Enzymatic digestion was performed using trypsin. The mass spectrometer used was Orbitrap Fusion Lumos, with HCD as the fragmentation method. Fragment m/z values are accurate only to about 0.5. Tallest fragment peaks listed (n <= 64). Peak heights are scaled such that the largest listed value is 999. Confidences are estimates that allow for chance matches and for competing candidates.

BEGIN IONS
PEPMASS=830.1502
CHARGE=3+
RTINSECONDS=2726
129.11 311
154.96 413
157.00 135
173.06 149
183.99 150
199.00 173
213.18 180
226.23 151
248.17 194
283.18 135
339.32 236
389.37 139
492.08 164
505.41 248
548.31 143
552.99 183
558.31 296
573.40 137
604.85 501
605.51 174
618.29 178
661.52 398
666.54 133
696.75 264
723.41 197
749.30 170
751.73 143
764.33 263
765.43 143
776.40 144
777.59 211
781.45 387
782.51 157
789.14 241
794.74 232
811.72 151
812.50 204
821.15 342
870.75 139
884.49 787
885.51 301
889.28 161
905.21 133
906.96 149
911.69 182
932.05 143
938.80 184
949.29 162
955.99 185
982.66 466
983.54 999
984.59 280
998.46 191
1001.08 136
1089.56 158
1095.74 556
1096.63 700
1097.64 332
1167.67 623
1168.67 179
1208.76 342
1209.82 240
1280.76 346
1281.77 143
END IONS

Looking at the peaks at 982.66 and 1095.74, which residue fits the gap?
Taking the difference yields 113.08, in agreement with leucine or isoleucine (L/I), residue mass 113.08.

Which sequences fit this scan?
IGPVGAVVAFAILIAIVCYITQTR [99%]

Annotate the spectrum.
ion	m/z
a4+	339.32
y4+	505.41
b12++	548.31
b13++	604.85
y5+	618.29
b14++	661.52
y6+	781.45
y6+ M+1	782.51
y7+	884.49
y7+ M+1	885.51
b10+	911.69
b11+	982.66
y8+	983.54
y8+ M+1	984.59
b12+	1095.74
y9+	1096.63
y9+ M+1	1097.64
y10+	1167.67
y10+ M+1	1168.67
b13+	1208.76
b13+ M+1	1209.82
y11+	1280.76
y11+ M+1	1281.77

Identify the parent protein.
Myelin-associated glycoprotein (Mag, P20917), residues 514 to 537.

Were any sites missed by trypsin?
There are none.

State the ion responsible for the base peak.
At m/z 983.54: y8+, corresponding to the last 8 residues (VCYITQTR), charge 1+.